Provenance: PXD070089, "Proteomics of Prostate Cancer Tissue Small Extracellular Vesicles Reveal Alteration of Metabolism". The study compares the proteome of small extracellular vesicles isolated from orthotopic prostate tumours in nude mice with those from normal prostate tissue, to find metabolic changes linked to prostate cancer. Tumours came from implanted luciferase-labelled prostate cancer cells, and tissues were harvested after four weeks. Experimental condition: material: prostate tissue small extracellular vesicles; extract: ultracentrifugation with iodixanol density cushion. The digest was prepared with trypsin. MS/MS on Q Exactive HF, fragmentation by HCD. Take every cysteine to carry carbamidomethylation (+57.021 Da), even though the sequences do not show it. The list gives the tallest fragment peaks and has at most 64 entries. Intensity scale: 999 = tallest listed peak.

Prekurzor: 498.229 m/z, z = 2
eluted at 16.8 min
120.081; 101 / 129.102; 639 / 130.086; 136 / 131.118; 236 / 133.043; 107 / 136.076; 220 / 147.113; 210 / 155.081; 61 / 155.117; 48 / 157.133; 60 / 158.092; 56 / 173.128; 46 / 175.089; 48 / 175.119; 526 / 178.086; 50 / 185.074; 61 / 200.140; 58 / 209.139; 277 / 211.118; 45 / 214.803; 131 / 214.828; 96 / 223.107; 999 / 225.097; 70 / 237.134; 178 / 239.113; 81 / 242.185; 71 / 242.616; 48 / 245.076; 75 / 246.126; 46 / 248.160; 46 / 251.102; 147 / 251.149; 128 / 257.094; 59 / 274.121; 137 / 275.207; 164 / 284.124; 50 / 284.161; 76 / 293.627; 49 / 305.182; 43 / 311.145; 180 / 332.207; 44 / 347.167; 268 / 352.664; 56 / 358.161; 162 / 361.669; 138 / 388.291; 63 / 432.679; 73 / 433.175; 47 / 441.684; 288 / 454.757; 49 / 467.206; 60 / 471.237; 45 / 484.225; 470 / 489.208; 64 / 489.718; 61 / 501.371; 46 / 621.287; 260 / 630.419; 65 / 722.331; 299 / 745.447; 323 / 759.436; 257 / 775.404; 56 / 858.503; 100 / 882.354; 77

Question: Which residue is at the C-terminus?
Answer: The residue is arginine (R).

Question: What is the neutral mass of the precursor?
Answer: With 1.00728 as the proton mass, (m/z − 1.00728) × 2 = 994.443 Da.

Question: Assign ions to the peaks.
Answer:
133.04  imm(C(cam))
158.09  y1-NH3
175.12  y1
242.62  y4 2+
246.13  a2
274.12  b2
311.15  y5 2+
347.17  y3
352.66  y6-H2O 2+
361.67  y6 2+
432.68  y7-H2O 2+
433.18  y7-NH3 2+
441.68  y7 2+
484.23  y4
621.29  y5
722.33  y6
882.35  y7

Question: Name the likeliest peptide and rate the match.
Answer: LCTHHGDR
Assignment confidence: secure, 99%

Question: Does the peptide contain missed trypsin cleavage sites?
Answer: It has none.